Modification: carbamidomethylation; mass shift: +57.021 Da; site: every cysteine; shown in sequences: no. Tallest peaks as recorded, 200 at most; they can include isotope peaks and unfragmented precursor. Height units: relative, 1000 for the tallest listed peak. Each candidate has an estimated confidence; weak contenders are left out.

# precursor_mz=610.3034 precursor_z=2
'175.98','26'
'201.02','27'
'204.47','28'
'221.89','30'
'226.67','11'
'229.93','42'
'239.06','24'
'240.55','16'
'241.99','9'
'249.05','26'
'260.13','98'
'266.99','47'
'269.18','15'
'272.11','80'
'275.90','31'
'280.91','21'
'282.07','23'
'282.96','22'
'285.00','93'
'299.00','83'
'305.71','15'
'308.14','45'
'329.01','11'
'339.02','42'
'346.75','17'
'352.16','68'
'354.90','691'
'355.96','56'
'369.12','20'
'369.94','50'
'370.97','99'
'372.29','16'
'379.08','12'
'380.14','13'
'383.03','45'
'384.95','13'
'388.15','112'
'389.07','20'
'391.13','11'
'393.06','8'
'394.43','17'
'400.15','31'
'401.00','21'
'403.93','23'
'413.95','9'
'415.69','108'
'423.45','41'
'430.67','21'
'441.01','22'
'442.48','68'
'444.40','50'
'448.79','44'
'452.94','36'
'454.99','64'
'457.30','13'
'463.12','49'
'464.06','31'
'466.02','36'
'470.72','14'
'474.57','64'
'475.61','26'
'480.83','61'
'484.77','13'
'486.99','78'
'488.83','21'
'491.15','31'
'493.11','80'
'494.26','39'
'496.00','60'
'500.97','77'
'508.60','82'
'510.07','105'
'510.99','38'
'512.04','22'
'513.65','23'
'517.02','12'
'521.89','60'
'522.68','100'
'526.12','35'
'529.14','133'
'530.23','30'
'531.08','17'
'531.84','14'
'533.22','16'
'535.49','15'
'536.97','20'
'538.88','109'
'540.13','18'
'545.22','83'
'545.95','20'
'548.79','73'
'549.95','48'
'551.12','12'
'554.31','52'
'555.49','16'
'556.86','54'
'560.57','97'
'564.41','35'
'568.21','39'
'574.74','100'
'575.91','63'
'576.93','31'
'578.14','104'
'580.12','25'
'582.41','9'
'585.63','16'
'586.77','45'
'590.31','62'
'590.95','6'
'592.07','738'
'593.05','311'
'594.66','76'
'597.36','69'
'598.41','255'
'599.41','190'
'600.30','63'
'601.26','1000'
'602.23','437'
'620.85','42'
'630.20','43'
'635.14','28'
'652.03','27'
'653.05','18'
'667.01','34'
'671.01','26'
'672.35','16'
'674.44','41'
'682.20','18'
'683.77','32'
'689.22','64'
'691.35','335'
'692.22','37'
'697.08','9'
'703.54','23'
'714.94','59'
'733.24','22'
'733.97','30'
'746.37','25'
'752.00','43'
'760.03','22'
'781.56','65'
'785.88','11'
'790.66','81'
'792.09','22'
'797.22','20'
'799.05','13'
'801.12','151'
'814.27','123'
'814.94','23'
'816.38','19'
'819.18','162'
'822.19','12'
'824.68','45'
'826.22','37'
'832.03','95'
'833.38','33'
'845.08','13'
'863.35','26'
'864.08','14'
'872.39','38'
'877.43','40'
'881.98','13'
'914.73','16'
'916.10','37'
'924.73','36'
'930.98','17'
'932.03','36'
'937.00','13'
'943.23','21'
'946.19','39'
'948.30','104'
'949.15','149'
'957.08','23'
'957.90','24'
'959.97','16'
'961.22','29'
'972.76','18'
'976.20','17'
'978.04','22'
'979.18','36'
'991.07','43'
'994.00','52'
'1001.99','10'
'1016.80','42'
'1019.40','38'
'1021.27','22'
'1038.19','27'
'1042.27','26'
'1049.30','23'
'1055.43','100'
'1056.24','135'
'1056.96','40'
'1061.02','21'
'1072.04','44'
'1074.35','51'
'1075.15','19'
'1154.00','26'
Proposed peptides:
1. EAAEQGM[+15.9949]VQLK - 0.99
PTMs: oxidation on M7
Intensity explained: 20%
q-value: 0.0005
Protein match: phosphoserine transaminase (KP509_07G093500, A0A8T2UEQ0)
Location: 391-401
Interpreted peaks: 201.02 = b2 | 260.13 = y2 | 272.11 = b3 | 383.03 = b4-18 | 388.15 = y3 | 389.07 = y3 iso1 | 529.14 = b5 | 530.23 = b5 iso1 | 601.26 = precursor-18^2 | 691.35 = y6 | 692.22 = y6 iso1 | 733.24 = b7 | 814.27 = b8-18 | 948.30 = y8 | 1019.40 = y9 | 1055.43 = b10-18

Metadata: The sample analysed here came from Ceratopteris richardii. Sample details: run type: fraction series; material: frond extract; extract: native extract, size exclusion chromatography. For digestion, trypsin was used. The measurements were made on Orbitrap Fusion. Fragment masses are of low resolution, good to about 0.5 m/z.